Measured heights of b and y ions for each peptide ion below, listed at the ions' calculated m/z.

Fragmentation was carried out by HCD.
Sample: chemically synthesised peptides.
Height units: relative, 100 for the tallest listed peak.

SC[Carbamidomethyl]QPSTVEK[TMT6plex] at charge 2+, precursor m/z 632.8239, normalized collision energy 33
248.070 36 b2
376.129 16 b3
376.276 21 y1
445.263 24 y6++
505.318 41 y2
509.293 2 y7++
604.387 17 y3
705.434 14 y4
792.466 14 y5
889.519 100 y6
1017.578 3 y7

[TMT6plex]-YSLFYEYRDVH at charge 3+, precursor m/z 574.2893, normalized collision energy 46
156.077 100 y1
255.145 14 y2
345.172 2 y5++
370.172 4 y3
393.234 41 b1
480.266 99 b2
526.273 3 y4
593.350 44 b3
676.348 2 b8++
689.337 11 y5
733.861 5 b9++
740.418 19 b4
818.379 7 y6
903.481 4 b5
981.442 5 y7
1032.524 4 b6
1128.511 1 y8

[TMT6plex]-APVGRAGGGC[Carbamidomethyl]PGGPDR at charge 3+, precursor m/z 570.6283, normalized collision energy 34
175.119 85 y1
299.651 13 y6++
301.207 40 b1
355.729 27 b5++
379.666 2 y7++
387.199 3 y3
391.248 3 b6++
419.758 2 b7++
444.220 4 y4
448.269 2 b8++
476.780 5 b9++
497.328 11 b3
501.242 2 y5
554.350 4 b4
556.795 39 b10++
598.294 37 y6
605.322 3 b11++
607.278 2 y13++
633.832 19 b12++
662.343 38 b13++
705.339 69 y15++
768.383 100 b15++
815.346 3 y8
872.368 3 y9
929.389 7 y10
1000.427 12 y11

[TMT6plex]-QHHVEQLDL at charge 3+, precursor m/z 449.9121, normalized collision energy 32
132.102 28 y1
247.129 14 y2
316.677 53 b3++
358.229 6 b1
366.211 31 b4++
430.732 68 b5++
494.762 100 b6++
551.304 8 b7++
608.817 29 b8++
632.347 20 b3
731.415 9 b4
860.458 5 b5

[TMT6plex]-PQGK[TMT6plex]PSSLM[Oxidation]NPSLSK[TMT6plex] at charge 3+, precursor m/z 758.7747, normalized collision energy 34
376.276 63 y1
380.742 5 y5++
435.284 28 b4++
455.282 18 b2
463.308 84 y2
483.810 2 b5++
512.303 14 b3
527.326 17 b6++
570.843 43 b7++
576.392 39 y3
627.385 34 b8++
663.424 34 y4
700.902 7 b9++
757.924 7 b10++
760.477 100 y5
869.561 26 b4
874.520 24 y6
1140.678 8 b7
1221.671 6 y9
1253.762 7 b8
1899.041 5 b14

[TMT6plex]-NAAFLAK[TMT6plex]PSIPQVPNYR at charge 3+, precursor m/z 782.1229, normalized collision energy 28
587.871 100 b7++
736.456 67 b10++
873.458 33 y7
1170.627 33 y10

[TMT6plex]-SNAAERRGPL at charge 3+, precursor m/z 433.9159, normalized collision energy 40
229.155 19 y2
286.176 5 y3
299.693 25 y5++
317.202 25 b1
364.214 5 y6++
399.733 2 y7++
429.735 7 b6++
431.245 100 b2
435.251 4 y8++
442.277 9 y4
492.273 7 y9++
502.282 68 b3
573.319 28 b4
702.362 8 b5

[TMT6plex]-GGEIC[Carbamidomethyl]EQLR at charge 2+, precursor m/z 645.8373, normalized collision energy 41
175.119 84 y1
287.192 13 b1
288.203 14 y2
344.213 10 b2
416.262 37 y3
473.256 100 b3
545.304 10 y4
586.340 84 b4
705.335 16 y5
746.370 48 b5
818.419 29 y6
875.413 50 b6
947.461 4 y7
1003.472 35 b7
1004.483 19 y8

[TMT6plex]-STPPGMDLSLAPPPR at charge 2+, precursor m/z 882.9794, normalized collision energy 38
175.119 15 y1
272.172 7 y2
317.202 75 b1
369.224 12 y3
418.250 100 b2
466.277 92 y4
515.303 3 b3
537.314 24 y5
625.832 8 y12++
650.398 10 y6
669.377 4 b5
674.358 56 y13++
737.430 16 y7
800.417 10 b6
850.515 76 y8
915.444 32 b7
965.541 11 y9
1028.528 7 b8
1115.560 12 b9
1153.603 12 y11
1228.645 7 b10
1250.656 28 y12
1299.682 11 b11
1347.709 58 y13
1448.757 8 y14